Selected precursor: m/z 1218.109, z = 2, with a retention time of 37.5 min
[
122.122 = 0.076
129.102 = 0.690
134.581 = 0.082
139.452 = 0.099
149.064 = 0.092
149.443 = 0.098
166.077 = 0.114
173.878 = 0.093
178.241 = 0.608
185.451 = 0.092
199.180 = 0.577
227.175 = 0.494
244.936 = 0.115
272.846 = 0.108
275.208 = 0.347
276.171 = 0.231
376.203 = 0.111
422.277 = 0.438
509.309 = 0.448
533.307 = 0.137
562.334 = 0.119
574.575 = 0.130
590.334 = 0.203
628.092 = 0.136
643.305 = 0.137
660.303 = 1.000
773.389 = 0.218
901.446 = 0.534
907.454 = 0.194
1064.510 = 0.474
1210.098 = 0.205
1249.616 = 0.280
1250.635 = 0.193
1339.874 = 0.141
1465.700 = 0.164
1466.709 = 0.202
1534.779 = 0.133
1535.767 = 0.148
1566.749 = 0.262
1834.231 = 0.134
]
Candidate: LIVDNSNITSEGKYGAIC[+47.9847]SFKK (prob. 90%)
Mods: trioxidation on C18 | Chemical formula: C105H171N27O37S | Explained intensity: 65% | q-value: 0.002 | Measured neutral mass: 2434.203 Da
Fragment annotation:
275.21: y2+
422.28: y3+
509.31: y4+
660.30: y5+
773.39: y6+
901.45: y8+
1064.51: y9+
1249.62: y11+
1465.70: y13+
1566.75: y14+
227.18: b2+
1534.78: b14+
129.10: y1-H2O+
199.18: a2+
276.17: FK internal
1466.71: y13+ iso1

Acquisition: The sample was obtained from Prevotella intermedia ATCC 25611 = DSM 20706. The enzyme used for digestion was trypsin. The data come from Orbitrap Fusion Lumos.